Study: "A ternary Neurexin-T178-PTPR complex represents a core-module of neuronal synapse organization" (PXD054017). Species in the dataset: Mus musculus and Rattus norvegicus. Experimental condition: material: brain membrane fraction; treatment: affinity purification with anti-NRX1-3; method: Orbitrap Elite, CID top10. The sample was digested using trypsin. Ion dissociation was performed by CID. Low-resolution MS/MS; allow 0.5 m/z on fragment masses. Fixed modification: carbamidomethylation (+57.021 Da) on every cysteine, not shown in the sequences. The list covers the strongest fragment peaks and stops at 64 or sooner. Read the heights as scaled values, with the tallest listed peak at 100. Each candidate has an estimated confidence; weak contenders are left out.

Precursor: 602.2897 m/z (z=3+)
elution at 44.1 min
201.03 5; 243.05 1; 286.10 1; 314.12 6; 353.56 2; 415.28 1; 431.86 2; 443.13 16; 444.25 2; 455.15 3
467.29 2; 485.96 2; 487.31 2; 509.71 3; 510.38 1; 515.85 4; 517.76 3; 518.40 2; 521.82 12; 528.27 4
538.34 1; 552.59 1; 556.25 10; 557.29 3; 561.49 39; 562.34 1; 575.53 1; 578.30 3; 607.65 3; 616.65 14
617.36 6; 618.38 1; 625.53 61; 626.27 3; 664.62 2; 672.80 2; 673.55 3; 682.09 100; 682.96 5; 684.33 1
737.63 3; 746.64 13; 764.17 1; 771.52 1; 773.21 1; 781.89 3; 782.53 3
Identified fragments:
578.30: y5
467.29: y9++
517.76: y10++
561.49: y11++
625.53: y12++
682.09: y13++
746.64: y14++
781.89: y15++
521.82: y15+++
314.12: b3
443.13: b4
556.25: b5
616.65: y12-H2O++ or y12-NH3++
444.25: b4 isotope
557.29: b5 isotope
Best candidate: [-17.0265]-QMAEIQSTAGVKPSCSK (confidence 0.99)
Mods: cyclisation to pyroglutamate on the N-terminus
Chemical formula: C74H125N21O27S2
Calculated mass: 1803.8495 Da
Explained intensity: 80%
Source protein: Neurexin-1 (Nrxn1, Q9CS84)
Species: Mus musculus
Precursor neutral mass: 1803.847 Da
Order not shown by the fragments: Q1-M2, A9-K12, P13-K17